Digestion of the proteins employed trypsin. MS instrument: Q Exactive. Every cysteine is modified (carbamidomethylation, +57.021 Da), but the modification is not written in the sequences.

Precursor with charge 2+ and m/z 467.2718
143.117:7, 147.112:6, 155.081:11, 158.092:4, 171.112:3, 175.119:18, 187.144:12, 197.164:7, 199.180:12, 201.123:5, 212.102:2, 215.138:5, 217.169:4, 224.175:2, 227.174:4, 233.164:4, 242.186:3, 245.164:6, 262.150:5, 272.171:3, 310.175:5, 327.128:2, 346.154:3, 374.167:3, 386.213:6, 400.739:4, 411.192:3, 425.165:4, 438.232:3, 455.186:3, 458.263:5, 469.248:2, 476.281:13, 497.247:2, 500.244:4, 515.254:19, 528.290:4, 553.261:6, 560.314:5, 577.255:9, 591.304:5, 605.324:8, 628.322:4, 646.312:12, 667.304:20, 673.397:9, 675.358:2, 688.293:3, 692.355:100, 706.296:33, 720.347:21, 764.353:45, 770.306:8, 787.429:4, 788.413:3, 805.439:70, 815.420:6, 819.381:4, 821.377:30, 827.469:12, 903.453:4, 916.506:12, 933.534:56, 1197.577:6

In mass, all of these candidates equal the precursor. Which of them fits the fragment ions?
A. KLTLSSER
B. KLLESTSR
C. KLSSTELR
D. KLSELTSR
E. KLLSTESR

Choice D (KLSELTSR).

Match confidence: 99%
Peaks accounted for: 158.092 y1-NH3, 175.119 y1, 224.175 b2-H2O, 242.186 b2, 262.150 y2, 458.263 b4, 476.281 y4, 605.324 y5, 692.355 y6, 787.429 y7-H2O, 788.413 y7-NH3, 805.439 y7, 933.534 prec